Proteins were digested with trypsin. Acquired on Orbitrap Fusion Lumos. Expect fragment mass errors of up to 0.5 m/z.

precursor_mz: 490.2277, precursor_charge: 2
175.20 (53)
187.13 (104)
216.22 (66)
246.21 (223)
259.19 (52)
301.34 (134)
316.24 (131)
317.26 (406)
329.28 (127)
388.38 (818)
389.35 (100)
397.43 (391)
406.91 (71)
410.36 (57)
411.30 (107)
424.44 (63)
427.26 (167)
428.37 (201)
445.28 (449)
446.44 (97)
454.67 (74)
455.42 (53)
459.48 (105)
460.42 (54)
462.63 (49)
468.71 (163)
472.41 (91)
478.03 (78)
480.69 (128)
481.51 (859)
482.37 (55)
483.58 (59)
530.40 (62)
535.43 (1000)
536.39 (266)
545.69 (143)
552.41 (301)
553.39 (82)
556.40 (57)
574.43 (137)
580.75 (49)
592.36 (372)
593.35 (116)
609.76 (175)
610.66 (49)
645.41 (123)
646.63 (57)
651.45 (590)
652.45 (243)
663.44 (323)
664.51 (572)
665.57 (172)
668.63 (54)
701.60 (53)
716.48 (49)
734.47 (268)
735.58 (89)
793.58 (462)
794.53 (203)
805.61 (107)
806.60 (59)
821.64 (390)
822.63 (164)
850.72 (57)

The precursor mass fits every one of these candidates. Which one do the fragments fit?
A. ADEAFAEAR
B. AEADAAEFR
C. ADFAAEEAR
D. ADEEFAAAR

Result: D, ADEEFAAAR. Matched b and y ions: 12 for A, 4 for B, 9 for C and 16 for D.

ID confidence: 99%
Annotated peaks:
175.20,y1
187.13,b2
246.21,y2
316.24,b3
317.26,y3
388.38,y4
389.35,y4 isotope
397.43,y7++
427.26,b4-H2O
445.28,b4
446.44,b4 isotope
481.51,precursor-H2O++
535.43,y5
536.39,y5 isotope
574.43,b5-H2O
592.36,b5
593.35,b5 isotope
645.41,b6-H2O
663.44,b6
664.51,y6
665.57,y6 isotope
716.48,b7-H2O
734.47,b7
735.58,b7 isotope
793.58,y7
794.53,y7 isotope
805.61,b8
806.60,b8 isotope